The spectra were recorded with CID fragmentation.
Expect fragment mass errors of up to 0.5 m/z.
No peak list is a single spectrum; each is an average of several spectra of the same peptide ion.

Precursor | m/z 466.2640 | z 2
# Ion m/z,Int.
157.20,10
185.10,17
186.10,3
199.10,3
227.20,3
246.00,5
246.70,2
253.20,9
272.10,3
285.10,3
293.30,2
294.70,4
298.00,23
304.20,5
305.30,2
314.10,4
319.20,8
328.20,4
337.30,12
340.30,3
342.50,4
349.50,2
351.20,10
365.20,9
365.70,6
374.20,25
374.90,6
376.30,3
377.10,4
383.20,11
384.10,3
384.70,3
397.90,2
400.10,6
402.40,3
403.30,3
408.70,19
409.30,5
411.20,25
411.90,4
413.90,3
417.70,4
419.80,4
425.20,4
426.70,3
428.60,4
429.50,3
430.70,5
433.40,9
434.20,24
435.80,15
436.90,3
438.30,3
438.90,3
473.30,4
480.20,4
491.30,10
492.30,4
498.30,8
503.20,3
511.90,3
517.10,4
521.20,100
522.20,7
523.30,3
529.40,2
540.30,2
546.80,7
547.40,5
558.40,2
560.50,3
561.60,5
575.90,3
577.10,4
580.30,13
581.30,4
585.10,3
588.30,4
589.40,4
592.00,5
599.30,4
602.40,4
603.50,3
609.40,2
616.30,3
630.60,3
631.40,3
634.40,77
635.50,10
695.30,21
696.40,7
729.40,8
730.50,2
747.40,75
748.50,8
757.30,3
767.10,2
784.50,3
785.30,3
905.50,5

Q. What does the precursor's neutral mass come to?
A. 930.513 Da, calculated as (m/z − 1.00728) × 2.

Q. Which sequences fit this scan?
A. ALLLSDGSR
Probability correct: 99%

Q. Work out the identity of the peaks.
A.
| m/z | ion |
|---|---|
| 157.20 | a2 |
| 185.10 | b2 |
| 319.20 | y3 |
| 365.20 | y7-H2O^2 |
| 374.20 | y7^2 |
| 411.20 | b4 |
| 434.20 | y4 |
| 498.30 | b5 |
| 503.20 | y5-H2O |
| 521.20 | y5 |
| 522.20 | y5 iso1 |
| 616.30 | y6-H2O |
| 634.40 | y6 |
| 635.50 | y6 iso1 |
| 747.40 | y7 |
| 748.50 | y7 iso1 |
| 757.30 | b8 |

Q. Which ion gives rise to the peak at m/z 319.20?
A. The ion observed at m/z 319.20 is y3. It represents the last 3 residues (GSR), charge 1+.